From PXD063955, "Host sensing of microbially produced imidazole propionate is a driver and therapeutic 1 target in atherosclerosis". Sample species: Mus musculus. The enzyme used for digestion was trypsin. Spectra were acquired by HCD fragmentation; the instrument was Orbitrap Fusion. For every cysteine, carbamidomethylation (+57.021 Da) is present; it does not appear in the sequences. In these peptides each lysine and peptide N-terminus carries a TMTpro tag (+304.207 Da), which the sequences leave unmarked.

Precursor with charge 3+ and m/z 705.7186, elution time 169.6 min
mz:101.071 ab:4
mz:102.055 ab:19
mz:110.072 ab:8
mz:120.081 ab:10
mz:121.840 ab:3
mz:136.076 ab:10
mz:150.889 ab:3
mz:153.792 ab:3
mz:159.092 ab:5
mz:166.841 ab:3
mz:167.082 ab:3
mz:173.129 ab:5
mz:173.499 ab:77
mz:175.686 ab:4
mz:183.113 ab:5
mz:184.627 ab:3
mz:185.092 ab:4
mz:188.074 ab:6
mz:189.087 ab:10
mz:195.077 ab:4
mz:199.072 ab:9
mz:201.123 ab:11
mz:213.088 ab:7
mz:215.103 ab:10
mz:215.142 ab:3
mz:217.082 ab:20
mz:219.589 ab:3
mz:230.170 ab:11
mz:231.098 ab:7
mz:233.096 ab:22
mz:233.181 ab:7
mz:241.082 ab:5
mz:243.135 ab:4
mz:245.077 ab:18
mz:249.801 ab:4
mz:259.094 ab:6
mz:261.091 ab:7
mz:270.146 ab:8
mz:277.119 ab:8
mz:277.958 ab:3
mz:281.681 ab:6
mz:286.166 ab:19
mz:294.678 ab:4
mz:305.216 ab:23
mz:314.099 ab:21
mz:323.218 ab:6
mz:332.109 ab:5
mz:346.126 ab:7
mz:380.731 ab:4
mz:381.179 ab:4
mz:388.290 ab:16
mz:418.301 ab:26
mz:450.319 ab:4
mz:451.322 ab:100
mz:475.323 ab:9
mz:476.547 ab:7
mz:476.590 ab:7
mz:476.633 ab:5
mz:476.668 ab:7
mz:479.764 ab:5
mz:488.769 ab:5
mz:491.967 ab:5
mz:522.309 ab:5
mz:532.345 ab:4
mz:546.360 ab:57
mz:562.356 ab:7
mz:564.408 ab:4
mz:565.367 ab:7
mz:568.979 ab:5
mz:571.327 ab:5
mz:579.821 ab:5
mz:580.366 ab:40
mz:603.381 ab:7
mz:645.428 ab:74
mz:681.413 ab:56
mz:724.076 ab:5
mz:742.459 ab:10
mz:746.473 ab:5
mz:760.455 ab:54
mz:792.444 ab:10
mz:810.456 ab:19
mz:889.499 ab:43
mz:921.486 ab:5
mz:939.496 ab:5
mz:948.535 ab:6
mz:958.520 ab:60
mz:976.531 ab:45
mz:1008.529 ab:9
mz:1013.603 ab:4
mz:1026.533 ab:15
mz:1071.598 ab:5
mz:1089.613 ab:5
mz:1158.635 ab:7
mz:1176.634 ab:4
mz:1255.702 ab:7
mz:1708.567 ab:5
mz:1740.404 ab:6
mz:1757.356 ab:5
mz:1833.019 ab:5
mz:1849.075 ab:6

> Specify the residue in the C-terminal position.
Lysine (K).

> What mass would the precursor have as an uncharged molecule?
It is 2114.134 Da, since (m/z − 1.00728) × 3 gives that value.

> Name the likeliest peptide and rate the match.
{"LGAVDESLSEETQ(+0.98)K": "99%"}

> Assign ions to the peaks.
451.322 = y1, 580.366 = y2, 681.413 = y3, 810.456 = y4, 939.496 = y5, 1026.533 = y6, 418.301 = b1, 475.323 = b2, 546.360 = b3, 645.428 = b4, 760.455 = b5, 889.499 = b6, 976.531 = b7, 1089.613 = b8, 562.356 = y2-18, 792.444 = y4-18, 921.486 = y5-18, 1008.529 = y6-18, 958.520 = b7-18, 1071.598 = b8-18, 1158.635 = b9-18, 948.535 = a7, 173.129 = int SL-28, 183.113 = int SL-18, 189.087 = int ES-28, 199.072 = int ES-18, 201.123 = int SL, 213.088 = int ET-18, 215.103 = int VD, 217.082 = int ES, 231.098 = int ET, 241.082 = int EE-18, 245.077 = int DE, 259.094 = int EE, 314.099 = int DES-18, 332.109 = int DES, 346.126 = int SEE, 102.055 = immonium E, 305.216 = whole tag

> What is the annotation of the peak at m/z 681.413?
The ion y3 accounts for m/z 681.413: the last 3 residues (TQK), charge 1+.

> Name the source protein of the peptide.
ERO1-like protein alpha (Ero1a, Q8R180), residues 136 to 149.

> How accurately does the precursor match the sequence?
Error +4.7 ppm vs. calculated m/z 705.7153.

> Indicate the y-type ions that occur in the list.
y1, y2, y3, y4, y5 and y6.